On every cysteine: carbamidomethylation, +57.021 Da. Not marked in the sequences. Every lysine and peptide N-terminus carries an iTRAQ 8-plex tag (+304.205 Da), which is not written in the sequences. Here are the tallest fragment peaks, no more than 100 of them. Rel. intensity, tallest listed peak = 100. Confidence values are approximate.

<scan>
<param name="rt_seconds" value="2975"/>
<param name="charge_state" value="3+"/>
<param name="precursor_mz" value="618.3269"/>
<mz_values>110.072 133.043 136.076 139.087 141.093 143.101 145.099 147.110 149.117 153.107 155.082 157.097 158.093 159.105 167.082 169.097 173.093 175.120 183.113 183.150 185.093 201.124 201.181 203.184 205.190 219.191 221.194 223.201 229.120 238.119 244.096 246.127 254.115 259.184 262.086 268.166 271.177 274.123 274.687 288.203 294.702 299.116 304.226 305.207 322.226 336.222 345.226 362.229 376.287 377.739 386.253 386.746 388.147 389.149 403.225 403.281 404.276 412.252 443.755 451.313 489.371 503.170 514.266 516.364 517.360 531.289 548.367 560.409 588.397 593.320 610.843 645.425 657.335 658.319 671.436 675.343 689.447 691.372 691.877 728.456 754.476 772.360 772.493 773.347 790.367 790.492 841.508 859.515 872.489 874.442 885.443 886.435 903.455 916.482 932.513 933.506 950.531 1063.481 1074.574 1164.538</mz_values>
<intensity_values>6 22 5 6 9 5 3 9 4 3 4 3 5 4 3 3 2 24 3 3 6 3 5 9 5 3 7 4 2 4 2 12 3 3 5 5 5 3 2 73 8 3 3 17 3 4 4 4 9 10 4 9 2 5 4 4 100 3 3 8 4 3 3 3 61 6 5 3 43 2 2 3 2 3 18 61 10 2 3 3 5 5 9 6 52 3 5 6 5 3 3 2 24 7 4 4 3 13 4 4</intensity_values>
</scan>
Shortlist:
1. VIATTCLDGSQDLR (secure, 99%)
Monoisotopic mass: 1851.9667 Da
Error: -4.2 ppm
Share of listed intensity explained: 68%
Bond coverage: 12 of 13
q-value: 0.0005
Observed mass: 1851.959 Da
Order not fixed by the main ion series: G9-S10
Peaks accounted for:
* 133.043 = imm(C(cam))
* 155.082 = int AT-H2O
* 158.093 = y1-NH3
* 173.093 = int AT
* 175.120 = y1
* 246.127 = int CL-CO
* 262.086 = int TC
* 271.177 = y2-NH3
* 274.123 = int CL
* 288.203 = y2
* 376.287 = a1
* 388.147 = int DGSQ
* 389.149 = int CLD
* 403.225 = y3
* 404.276 = b1
* 489.371 = a2
* 514.266 = y4-NH3
* 517.360 = b2
* 531.289 = y4
* 560.409 = a3
* 588.397 = b3
* 657.335 = y6-H2O
* 658.319 = y6-NH3
* 671.436 = b4-H2O
* 675.343 = y6
* 689.447 = b4
* 772.360 = y7-H2O
* 772.493 = b5-H2O
* 773.347 = y7-NH3
* 790.367 = y7
* 790.492 = b5
* 885.443 = y8-H2O
* 886.435 = y8-NH3
* 903.455 = y8
* 932.513 = b6-H2O
* 950.531 = b6
* 1063.481 = y9
* 1164.538 = y10

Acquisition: The specimen is from Sus scrofa domesticus. Conditions of this sample: run type: fraction series; strain: Duroc x Landrace x Large White crossbred; material: longissimus dorsi skeletal muscle; multiplexed diets: control (1.31% lysine), lysine deficiency (0.83% lysine), lysine rescue, pooled reference; fraction: 14. Proteins were digested with trypsin. Acquisition: HCD on Orbitrap Fusion.